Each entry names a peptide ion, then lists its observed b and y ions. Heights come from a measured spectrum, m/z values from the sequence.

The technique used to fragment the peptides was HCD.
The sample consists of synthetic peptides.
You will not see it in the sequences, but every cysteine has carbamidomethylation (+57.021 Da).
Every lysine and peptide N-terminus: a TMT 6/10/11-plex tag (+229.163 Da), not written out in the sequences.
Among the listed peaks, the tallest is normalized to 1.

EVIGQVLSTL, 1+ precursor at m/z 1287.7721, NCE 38
1) 233.150 (Intensität 0.02) "y2"
2) 359.213 (Intensität 0.92) "b1"
3) 458.281 (Intensität 1.00) "b2"
4) 571.365 (Intensität 0.47) "b3"
5) 628.387 (Intensität 0.42) "b4"
6) 756.445 (Intensität 0.91) "b5"
7) 855.514 (Intensität 0.30) "b6"
8) 968.598 (Intensität 0.11) "b7"
9) 1055.630 (Intensität 0.03) "b8"

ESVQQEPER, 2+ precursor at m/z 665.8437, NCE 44
1) 175.119 (Intensität 0.92) "y1"
2) 359.213 (Intensität 0.38) "b1"
3) 401.214 (Intensität 1.00) "y3"
4) 446.245 (Intensität 0.54) "b2"
5) 530.257 (Intensität 0.07) "y4"
6) 545.313 (Intensität 0.59) "b3"
7) 658.315 (Intensität 0.11) "y5"
8) 673.372 (Intensität 0.68) "b4"
9) 786.374 (Intensität 0.10) "y6"
10) 801.430 (Intensität 0.40) "b5"
11) 885.442 (Intensität 0.12) "y7"
12) 930.473 (Intensität 0.36) "b6"
13) 972.474 (Intensität 0.32) "y8"
14) 1156.568 (Intensität 0.06) "b8"

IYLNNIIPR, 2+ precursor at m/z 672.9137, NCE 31
1) 175.119 (Intensität 0.06) "y1"
2) 272.172 (Intensität 0.24) "y2"
3) 343.254 (Intensität 0.51) "b1"
4) 385.256 (Intensität 0.04) "y3"
5) 501.790 (Intensität 0.03) "y8²⁺"
6) 506.318 (Intensität 0.19) "b2"
7) 612.383 (Intensität 0.04) "y5"
8) 619.402 (Intensität 0.11) "b3"
9) 726.426 (Intensität 0.13) "y6"
10) 733.445 (Intensität 0.14) "b4"
11) 839.510 (Intensität 0.16) "y7"
12) 847.488 (Intensität 0.50) "b5"
13) 960.572 (Intensität 0.45) "b6"
14) 1002.573 (Intensität 1.00) "y8"
15) 1073.656 (Intensität 0.43) "b7"
16) 1170.708 (Intensität 0.04) "b8"

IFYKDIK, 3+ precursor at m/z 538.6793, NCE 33
1) 343.254 (Intensität 0.38) "b1"
2) 376.276 (Intensität 0.20) "y1"
3) 481.326 (Intensität 0.11) "y4²⁺"
4) 489.360 (Intensität 0.54) "y2"
5) 490.323 (Intensität 0.08) "b2"
6) 505.826 (Intensität 0.12) "b4²⁺"
7) 562.858 (Intensität 0.28) "y5²⁺"
8) 563.339 (Intensität 1.00) "b5²⁺"
9) 604.387 (Intensität 0.09) "y3"
10) 619.881 (Intensität 0.10) "b6²⁺"
11) 636.392 (Intensität 0.69) "y6²⁺"
12) 653.386 (Intensität 0.03) "b3"
13) 1125.671 (Intensität 0.02) "b5"

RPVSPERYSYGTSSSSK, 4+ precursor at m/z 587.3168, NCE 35
1) 193.639 (Intensität 0.07) "b1²⁺"
2) 232.158 (Intensität 0.05) "y2²⁺"
3) 275.674 (Intensität 0.07) "y3²⁺"
4) 291.700 (Intensität 0.02) "b3²⁺"
5) 319.190 (Intensität 0.02) "y4²⁺"
6) 335.216 (Intensität 0.08) "b4²⁺"
7) 351.212 (Intensität 0.05) "b7³⁺"
8) 376.276 (Intensität 0.58) "y1"
9) 386.271 (Intensität 0.12) "b1"
10) 434.577 (Intensität 0.02) "b9³⁺"
11) 448.264 (Intensität 0.06) "b6²⁺"
12) 463.308 (Intensität 1.00) "y2"
13) 488.931 (Intensität 0.03) "b10³⁺"
14) 507.939 (Intensität 0.09) "b11³⁺"
15) 526.314 (Intensität 0.03) "b7²⁺"
16) 541.621 (Intensität 0.21) "b12³⁺"
17) 550.340 (Intensität 0.91) "y3"
18) 570.632 (Intensität 0.27) "b13³⁺"
19) 599.642 (Intensität 0.24) "b14³⁺"
20) 628.653 (Intensität 0.10) "b15³⁺"
21) 637.372 (Intensität 0.60) "y4"
22) 657.664 (Intensität 0.02) "b16³⁺"
23) 724.404 (Intensität 0.43) "y5"
24) 726.370 (Intensität 0.09) "y11²⁺"
25) 732.893 (Intensität 0.04) "b10²⁺"
26) 761.404 (Intensität 0.13) "b11²⁺"
27) 811.928 (Intensität 0.14) "b12²⁺"
28) 825.452 (Intensität 0.07) "y6"
29) 839.418 (Intensität 0.14) "y13²⁺"
30) 855.444 (Intensität 0.13) "b13²⁺"
31) 882.473 (Intensität 0.09) "y7"
32) 882.934 (Intensität 0.06) "y14²⁺"
33) 898.960 (Intensität 0.10) "b14²⁺"
34) 942.476 (Intensität 0.05) "b15²⁺"
35) 980.994 (Intensität 0.06) "y16²⁺"
36) 985.992 (Intensität 0.03) "b16²⁺"
37) 1045.536 (Intensität 0.02) "y8"

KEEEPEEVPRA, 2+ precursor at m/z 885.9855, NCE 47
1) 246.156 (Intensität 0.12) "y2"
2) 343.209 (Intensität 0.83) "y3"
3) 442.277 (Intensität 1.00) "y4"
4) 536.308 (Intensität 0.37) "b5²⁺"
5) 571.320 (Intensität 0.33) "y5"
6) 587.428 (Intensität 0.45) "b1"
7) 600.829 (Intensität 0.48) "b6²⁺"
8) 665.351 (Intensität 0.13) "b7²⁺"
9) 716.471 (Intensität 0.40) "b2"
10) 797.415 (Intensität 0.76) "y7"
11) 845.513 (Intensität 0.40) "b3"
12) 926.458 (Intensität 0.17) "y8"
13) 974.556 (Intensität 0.32) "b4"
14) 1055.500 (Intensität 0.19) "y9"
15) 1200.651 (Intensität 0.17) "b6"
16) 1329.694 (Intensität 0.12) "b7"

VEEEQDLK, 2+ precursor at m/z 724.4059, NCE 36
1) 329.239 (Intensität 0.38) "b1"
2) 376.276 (Intensität 0.39) "y1"
3) 458.281 (Intensität 0.29) "b2"
4) 489.360 (Intensität 1.00) "y2"
5) 587.324 (Intensität 0.24) "b3"
6) 604.387 (Intensität 0.16) "y3"
7) 716.366 (Intensität 0.31) "b4"
8) 732.445 (Intensität 0.18) "y4"
9) 844.425 (Intensität 0.15) "b5"
10) 861.488 (Intensität 0.19) "y5"
11) 959.452 (Intensität 0.96) "b6"
12) 990.531 (Intensität 0.21) "y6"
13) 1072.536 (Intensität 0.18) "b7"
14) 1119.573 (Intensität 0.32) "y7"

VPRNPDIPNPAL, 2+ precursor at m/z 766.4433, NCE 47
1) 132.102 (Intensität 0.03) "y1"
2) 203.139 (Intensität 0.09) "y2"
3) 300.192 (Intensität 0.22) "y3"
4) 329.239 (Intensität 0.57) "b1"
5) 426.291 (Intensität 0.02) "b2"
6) 454.761 (Intensität 1.00) "b6²⁺"
7) 511.303 (Intensität 0.06) "b7²⁺"
8) 559.830 (Intensität 0.04) "b8²⁺"
9) 582.393 (Intensität 0.06) "b3"
10) 616.851 (Intensität 0.06) "b9²⁺"
11) 665.377 (Intensität 0.01) "b10²⁺"
12) 696.435 (Intensität 0.05) "b4"
13) 793.488 (Intensität 0.02) "b5"
14) 908.515 (Intensität 0.39) "b6"
15) 1021.599 (Intensität 0.02) "b7"
16) 1203.648 (Intensität 0.01) "y11"
17) 1232.695 (Intensität 0.03) "b9"

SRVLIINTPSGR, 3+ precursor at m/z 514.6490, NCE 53
1) 175.119 (Intensität 0.69) "y1"
2) 208.616 (Intensität 0.03) "y4²⁺"
3) 232.140 (Intensität 0.17) "y2"
4) 237.155 (Intensität 1.00) "b2²⁺"
5) 259.140 (Intensität 0.24) "y5²⁺"
6) 286.690 (Intensität 0.17) "b3²⁺"
7) 317.202 (Intensität 0.22) "b1"
8) 319.172 (Intensität 0.23) "y3"
9) 343.232 (Intensität 0.38) "b4²⁺"
10) 399.774 (Intensität 0.20) "b5²⁺"
11) 416.225 (Intensität 0.52) "y4"
12) 473.303 (Intensität 0.17) "b2"
13) 513.337 (Intensität 0.15) "b7²⁺"
14) 517.273 (Intensität 0.07) "y5"
15) 572.372 (Intensität 0.09) "b3"
16) 631.316 (Intensität 0.15) "y6"
17) 685.456 (Intensität 0.17) "b4"
18) 744.400 (Intensität 0.09) "y7"
19) 798.540 (Intensität 0.10) "b5"